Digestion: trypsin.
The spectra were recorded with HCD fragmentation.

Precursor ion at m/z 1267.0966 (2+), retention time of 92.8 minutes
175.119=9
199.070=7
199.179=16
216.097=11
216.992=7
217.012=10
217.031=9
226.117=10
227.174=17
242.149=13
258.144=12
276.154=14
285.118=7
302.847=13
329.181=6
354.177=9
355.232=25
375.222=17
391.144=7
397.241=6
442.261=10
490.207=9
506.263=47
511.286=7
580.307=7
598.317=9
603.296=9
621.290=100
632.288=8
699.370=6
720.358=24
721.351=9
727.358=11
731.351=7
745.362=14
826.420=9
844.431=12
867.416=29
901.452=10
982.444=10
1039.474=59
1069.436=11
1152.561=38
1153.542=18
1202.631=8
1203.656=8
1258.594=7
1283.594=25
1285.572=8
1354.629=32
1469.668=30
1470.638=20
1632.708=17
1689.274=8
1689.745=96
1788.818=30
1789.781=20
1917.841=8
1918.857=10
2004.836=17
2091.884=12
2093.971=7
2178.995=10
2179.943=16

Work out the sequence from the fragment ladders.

Taking the precursor at m/z 1267.0966 with its charge of 2+, we get a neutral mass of 2532.179 Da.

y series, C-terminal end first, starting from the mass of water plus a proton (19.018):
y2 276.154: +257.136 = a gap (could be A + W, or E + K, or R + T, in either order)
y3 375.222: +99.068 = V
y4 506.263: +131.041 = M
y5 621.290: +115.027 = possibly D
y6 720.358: +99.068 = V
y7 867.416: +147.058 = F
y8 982.444: +115.028 = D
y9 1039.474: +57.030 = G
y10 1152.561: +113.087 = L/I
y11 1283.594: +131.033 = M
y12 1354.629: +71.035 = A
y13 1469.668: +115.039 = D
y15 1689.745: +220.077 = a gap (could be G + Y, in either order)
y16 1788.818: +99.073 = V
y17 1917.841: +129.023 = E
From the end of the y ladder to the whole peptide (MH+): 615.34 = a stretch of undetermined residues

b ladder (N-terminus first), start = proton (1.007):
b2 227.174: +226.167 = possibly L/I + L/I
b3 355.232: +128.058 = Q
b4 442.261: +87.029 = S
b? 745.362: +303.101 = a stretch of undetermined residues
b? 844.431: +99.069 = V
b? 901.452: +57.021 = G

b 442.261 plus y 1917.841 differs from the neutral mass plus two protons by 174.09 = a stretch of undetermined residues
b 901.452 plus y 1469.668 differs from the neutral mass plus two protons by 163.07 = Y

Putting the steps together: <226.167>QS<174.09>EVGYDAMLGDFV<115.027>MV<257.136>. This is not a full sequence. Any L could be I.

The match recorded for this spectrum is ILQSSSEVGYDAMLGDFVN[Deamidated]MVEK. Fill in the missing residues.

226.167: IL, 226.168 by calculation
174.09: SS, 174.064 by calculation
115.027: N[Deamidated], 115.027 by calculation
257.136: EK, 257.138 by calculation
The whole peptide comes to 2532.176 Da, against 2532.179 measured.

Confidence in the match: firm
Annotation: 199.18 a2; 216.10 internal QS; 227.17 b2; 242.15 internal LQ; 258.14 y2-H2O; 276.15 y2; 329.18 internal LQS; 355.23 b3; 375.22 y3; 391.14 internal SSSE; 442.26 b4; 506.26 y4; 511.29 b5-H2O; 598.32 b6-H2O; 621.29 y5; 720.36 y6; 727.36 b7-H2O; 745.36 b7; 826.42 b8-H2O; 844.43 b8; 867.42 y7; 901.45 b9; 982.44 y8; 1039.47 y9; 1152.56 y10; 1258.59 parent-NH3^2; 1283.59 y11; 1354.63 y12; 1469.67 y13; 1632.71 y14; 1689.75 y15; 1788.82 y16; 1917.84 y17; 1918.86 y17+i; 2091.88 y19; 2179.00 y20